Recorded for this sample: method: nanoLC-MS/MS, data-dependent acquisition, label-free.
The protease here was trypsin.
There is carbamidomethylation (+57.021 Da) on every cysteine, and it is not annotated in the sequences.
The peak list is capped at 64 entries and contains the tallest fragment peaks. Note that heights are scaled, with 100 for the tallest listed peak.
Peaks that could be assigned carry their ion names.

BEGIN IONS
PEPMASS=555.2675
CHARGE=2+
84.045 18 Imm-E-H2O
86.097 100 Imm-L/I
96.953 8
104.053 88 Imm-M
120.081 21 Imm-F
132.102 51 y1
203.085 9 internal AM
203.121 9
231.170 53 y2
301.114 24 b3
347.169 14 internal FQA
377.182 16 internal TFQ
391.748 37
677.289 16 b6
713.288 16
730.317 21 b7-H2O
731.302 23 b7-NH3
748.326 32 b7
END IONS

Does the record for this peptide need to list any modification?
No, nothing to report.

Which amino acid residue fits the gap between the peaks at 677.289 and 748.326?
The gap amounts to 71.037; the matching residue is alanine (A) at residue mass 71.037.

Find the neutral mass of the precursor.
M = (m/z − 1.00728) × 2 = 1108.520 Da.

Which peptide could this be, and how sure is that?
NGETFQAMVL, 99%

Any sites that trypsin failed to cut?
The peptide contains none.

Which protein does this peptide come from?
Lipocalin/cytosolic fatty-acid binding domain-containing protein (Mup5, A0A8I6AJN1), residues 157 to 166; the same sequence is also encoded elsewhere (other genes: 3).

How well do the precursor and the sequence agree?
Calculation gives m/z 555.2684, hence an error of -1.7 ppm.